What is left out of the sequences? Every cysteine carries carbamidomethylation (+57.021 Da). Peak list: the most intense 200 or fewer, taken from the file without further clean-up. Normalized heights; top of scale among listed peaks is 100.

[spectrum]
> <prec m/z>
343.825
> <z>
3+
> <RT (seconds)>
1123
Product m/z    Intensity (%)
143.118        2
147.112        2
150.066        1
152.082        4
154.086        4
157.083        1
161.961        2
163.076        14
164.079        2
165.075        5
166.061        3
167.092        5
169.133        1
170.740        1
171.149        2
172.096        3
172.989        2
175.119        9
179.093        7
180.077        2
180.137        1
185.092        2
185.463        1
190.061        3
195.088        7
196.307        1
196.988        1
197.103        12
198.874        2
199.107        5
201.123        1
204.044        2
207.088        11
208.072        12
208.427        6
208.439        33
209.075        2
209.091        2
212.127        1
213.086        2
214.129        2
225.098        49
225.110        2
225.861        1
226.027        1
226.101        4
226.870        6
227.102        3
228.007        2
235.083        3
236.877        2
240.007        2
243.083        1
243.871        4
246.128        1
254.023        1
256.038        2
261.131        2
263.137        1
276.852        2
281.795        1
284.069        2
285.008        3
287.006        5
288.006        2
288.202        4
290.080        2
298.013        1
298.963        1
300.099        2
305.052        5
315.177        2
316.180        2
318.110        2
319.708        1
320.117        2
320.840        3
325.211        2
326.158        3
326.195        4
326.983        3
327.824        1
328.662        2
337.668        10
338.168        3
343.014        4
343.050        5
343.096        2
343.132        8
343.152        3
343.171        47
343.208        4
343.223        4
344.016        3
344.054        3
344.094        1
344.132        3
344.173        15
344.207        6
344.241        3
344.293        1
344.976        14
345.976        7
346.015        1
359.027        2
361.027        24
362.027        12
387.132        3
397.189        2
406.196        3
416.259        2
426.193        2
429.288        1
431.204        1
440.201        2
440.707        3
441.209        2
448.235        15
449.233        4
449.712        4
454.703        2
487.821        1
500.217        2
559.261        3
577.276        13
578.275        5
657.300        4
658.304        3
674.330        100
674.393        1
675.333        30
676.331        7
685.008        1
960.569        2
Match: MSHPECIR (confident)
Mods: only the fixed ones; Calculated mass: 1028.4532 Da; Intensity explained: 31%; Bonds covered: 7 of 7; From protein: Inhibitor of carbonic anhydrase (Inhca, Q9DBD0); Observed mass: 1028.453 Da
Ions assigned:
ion	m/z
y1	175.119
y2	288.202
y5-18^2	328.662
y5^2	337.668
y5^2 isotope	338.168
int PEC	387.132
y6-18^2	397.189
y6^2	406.196
y3-17	431.204
y7-18^2	440.707
y7-18^2 isotope	441.209
y3	448.235
y7^2	449.712
int PECI	500.217
y4-18	559.261
y4	577.276
y4 isotope	578.275
y5-17	657.300
y5-17 isotope	658.304
y5	674.330
y5 isotope	675.333
y5 2nd isotope	676.331

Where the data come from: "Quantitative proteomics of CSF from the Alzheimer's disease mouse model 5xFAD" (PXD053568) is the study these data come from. The sample comes from Mus musculus. The study tests how amyloid pathology in the 5xFAD Alzheimer's disease mouse model changes the cerebrospinal fluid proteome, using an improved CSF collection method. CSF from 7-month-old 5xFAD mice and wild-type littermates (n = 5 each) was analysed by label-free LC-MS/MS with both data-dependent and data-independent acquisition. The sample: material: cerebrospinal fluid. Protein digestion was performed with trypsin. Fragmentation was carried out by HCD, with Q Exactive HF as the instrument.